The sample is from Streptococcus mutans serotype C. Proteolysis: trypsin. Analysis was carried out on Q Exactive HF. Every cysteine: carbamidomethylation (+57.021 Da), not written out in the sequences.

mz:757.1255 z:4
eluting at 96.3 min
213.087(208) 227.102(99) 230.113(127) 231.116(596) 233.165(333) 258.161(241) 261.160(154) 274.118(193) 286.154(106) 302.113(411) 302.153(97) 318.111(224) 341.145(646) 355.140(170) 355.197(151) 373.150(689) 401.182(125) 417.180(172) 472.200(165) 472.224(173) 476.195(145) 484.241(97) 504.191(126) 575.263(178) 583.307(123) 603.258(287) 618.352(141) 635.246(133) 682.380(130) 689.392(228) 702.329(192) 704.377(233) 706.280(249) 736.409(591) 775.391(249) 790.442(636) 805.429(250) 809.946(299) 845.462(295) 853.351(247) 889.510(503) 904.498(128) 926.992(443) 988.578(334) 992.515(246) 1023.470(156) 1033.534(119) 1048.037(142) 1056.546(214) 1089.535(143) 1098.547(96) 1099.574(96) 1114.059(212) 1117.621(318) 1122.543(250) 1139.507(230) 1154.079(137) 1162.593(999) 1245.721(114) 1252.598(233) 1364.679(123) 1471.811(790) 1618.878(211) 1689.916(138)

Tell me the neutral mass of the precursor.
With 1.00728 as the proton mass, (m/z − 1.00728) × 4 = 3024.473 Da.

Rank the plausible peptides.
VMADWVPDQMYAFPEKEVVTATRVDK - 99%

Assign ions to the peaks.
y5	618.352
y6	689.392
y7	790.442
y8	889.510
y9	988.578
y10	1117.621
y11	1245.721
y13	1471.811
y13 2+	736.409
y14	1618.878
y14 2+	809.946
y15	1689.916
y15 2+	845.462
y16 2+	926.992
y17 2+	992.515
y18 2+	1056.546
y19 2+	1114.059
y20 2+	1162.593
y20 3+	775.391
b2	231.116
b3	302.153
b4	417.180
b5	603.258
b6	702.329
y18-NH3 2+	1048.037
y20-NH3 2+	1154.079
a5	575.263
PD internal	213.087
PE internal	227.102
WV-CO internal	258.161
DW-CO internal	274.118
WV internal	286.154
DW internal	302.113
MAD internal	318.111
PDQ internal	341.145
PEK internal	355.197
ADW internal	373.150
DWV internal	401.182
PEKE internal	484.241
MADW internal	504.191
PEKEV internal	583.307
PDQMY internal	635.246
PEKEVV internal	682.380